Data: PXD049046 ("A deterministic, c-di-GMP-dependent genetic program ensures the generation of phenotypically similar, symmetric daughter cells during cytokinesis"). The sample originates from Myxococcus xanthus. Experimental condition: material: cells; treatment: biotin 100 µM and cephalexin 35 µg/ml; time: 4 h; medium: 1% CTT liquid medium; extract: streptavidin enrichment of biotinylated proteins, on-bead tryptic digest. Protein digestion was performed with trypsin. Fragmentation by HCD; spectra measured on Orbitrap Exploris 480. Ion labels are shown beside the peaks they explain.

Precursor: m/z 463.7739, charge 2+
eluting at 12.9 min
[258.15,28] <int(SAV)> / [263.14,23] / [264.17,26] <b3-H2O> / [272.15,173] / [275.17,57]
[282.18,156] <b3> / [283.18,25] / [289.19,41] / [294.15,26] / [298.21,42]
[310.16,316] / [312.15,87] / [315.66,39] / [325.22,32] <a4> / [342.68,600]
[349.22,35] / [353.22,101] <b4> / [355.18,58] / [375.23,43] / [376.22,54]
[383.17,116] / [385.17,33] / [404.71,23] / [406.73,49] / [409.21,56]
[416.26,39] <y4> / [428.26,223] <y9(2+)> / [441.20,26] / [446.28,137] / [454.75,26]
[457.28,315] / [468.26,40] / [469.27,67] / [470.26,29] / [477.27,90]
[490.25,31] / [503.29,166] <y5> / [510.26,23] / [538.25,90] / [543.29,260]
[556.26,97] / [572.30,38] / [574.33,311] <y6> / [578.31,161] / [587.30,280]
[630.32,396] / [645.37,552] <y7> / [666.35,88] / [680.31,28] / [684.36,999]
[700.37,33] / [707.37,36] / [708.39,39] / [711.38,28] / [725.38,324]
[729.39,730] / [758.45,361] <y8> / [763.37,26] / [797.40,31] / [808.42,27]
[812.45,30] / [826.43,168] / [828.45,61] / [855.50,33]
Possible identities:
* APLAASAVAR [0.99]
PTMs: none; Formula: C40H71N13O12; Calculated mass: 925.5345 Da; Bond coverage: 6 of 9; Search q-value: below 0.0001; Protein match: L-seryl-tRNA(Sec) selenium transferase (selA, A0AAE6G055); Location: 101-110; Species: Myxococcus xanthus; Neutral mass: 925.533 Da
Likely also present: VTFTTTGAK, charge 2, m/z 463.25; its peaks: 275.17: y3 | 477.27: y5 | 578.31: y6 | 725.38: y7 | 826.43: y8